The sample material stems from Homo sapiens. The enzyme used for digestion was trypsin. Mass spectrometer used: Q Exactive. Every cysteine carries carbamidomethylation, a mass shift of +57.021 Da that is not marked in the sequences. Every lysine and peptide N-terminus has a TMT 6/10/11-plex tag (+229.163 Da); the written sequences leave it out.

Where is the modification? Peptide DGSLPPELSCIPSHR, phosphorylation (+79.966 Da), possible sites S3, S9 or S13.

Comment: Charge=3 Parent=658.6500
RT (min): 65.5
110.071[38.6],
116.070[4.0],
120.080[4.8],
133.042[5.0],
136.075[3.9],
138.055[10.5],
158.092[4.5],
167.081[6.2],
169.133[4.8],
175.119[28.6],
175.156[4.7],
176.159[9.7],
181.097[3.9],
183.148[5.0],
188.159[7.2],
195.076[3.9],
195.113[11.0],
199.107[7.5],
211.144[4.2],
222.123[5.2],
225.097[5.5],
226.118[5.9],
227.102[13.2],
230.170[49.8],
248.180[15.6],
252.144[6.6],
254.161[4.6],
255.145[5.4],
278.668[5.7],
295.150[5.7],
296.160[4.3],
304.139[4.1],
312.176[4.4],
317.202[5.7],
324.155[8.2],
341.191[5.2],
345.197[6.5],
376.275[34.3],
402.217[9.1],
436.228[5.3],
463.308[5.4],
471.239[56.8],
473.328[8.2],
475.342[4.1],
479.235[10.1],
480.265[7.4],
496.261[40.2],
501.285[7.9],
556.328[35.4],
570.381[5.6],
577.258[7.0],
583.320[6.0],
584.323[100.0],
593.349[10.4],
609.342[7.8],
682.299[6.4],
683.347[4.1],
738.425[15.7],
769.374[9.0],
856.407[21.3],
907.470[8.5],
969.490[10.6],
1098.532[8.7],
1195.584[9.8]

When tested against y7+ at 856.407, y8+ at 969.490 and y10+ at 1195.584, the placement at S3 holds and the placement at S9 does not. Looking at y4+ at 496.261, y7+ at 856.407 and y8+ at 969.490, the match is with S3, not with S13. Result: site S3, DGS(ph)LPPELSCIPSHR.

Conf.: 0.99
Labelled peaks: immonium H (110.071), immonium C(cam) (133.042), y1-NH3+ (158.092), y1+ (175.119), int. LP-CO (183.148), int. PP (195.113), int. PE-CO (199.107), int. LP (211.144), int. SH (225.097), int. PE (227.102), tag ion (230.170), y2-NH3+ (295.150), y2+ (312.176), a1+ (317.202), int. PPE (324.155), b1+ (345.197), b2+ (402.217), b3-H3PO4+ (471.239), y4-NH3+ (479.235), y4+ (496.261), b4-H3PO4+ (584.323), y5+ (609.342), b4+ (682.299), y6+ (769.374), y7+ (856.407), b7-H3PO4+ (907.470), y8+ (969.490), y9+ (1098.532), y10+ (1195.584)